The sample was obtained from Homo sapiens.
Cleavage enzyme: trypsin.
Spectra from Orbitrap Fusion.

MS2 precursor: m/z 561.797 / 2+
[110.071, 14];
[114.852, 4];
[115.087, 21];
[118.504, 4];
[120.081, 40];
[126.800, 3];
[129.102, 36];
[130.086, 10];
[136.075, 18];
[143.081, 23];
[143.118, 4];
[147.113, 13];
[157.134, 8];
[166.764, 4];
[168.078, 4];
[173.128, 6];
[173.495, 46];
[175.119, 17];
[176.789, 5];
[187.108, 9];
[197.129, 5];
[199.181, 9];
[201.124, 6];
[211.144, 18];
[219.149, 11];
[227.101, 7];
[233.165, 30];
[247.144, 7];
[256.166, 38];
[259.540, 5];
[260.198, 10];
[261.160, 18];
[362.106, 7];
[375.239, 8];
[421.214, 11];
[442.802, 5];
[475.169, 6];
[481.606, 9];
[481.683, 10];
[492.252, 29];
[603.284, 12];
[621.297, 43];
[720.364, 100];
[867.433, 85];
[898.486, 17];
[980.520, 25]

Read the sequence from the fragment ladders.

Precursor m/z = 561.797, charge = 2+, neutral mass = 1121.579 Da.

From the C-terminus, the y series, with water plus one proton (19.018) as its origin:
y1 147.113: +128.095 = K
y2 260.198: +113.085 = L/I
y3 421.214: +161.016 = C(+58.01)
y4 492.252: +71.038 = A
y5 621.297: +129.045 = E
y6 720.364: +99.067 = V
y7 867.433: +147.069 = F
y8 980.520: +113.087 = L/I
Gap between the last y ion and the whole peptide (MH+): 142.07 = possibly A + A

Take a proton (1.007) as the start and read the b series from the N-terminus:
b2 143.081: +142.074 = possibly A + A
b3 256.166: +113.085 = L/I

Combined: (142.074 Da)LFVEAC(cm)LK. These steps give only the mass of each gap. Leu and Ile weigh the same, so both are written L.

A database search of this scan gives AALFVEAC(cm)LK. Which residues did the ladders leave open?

142.074: AA, 142.074 by calculation
The peptide's calculated mass is 1121.579 Da.

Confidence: 99%
Peak assignments:
ion	m/z
a2	115.09
F immonium	120.08
y1-H2O	129.10
y1-NH3	130.09
b2	143.08
y1	147.11
int(FV-CO)	219.15
int(LF-CO)	233.17
int(FV)	247.14
b3	256.17
y2	260.20
int(LF)	261.16
int(EAC(cm))	362.11
y3	421.21
y4	492.25
y5-H2O	603.28
y5	621.30
y6	720.36
y7	867.43
y8	980.52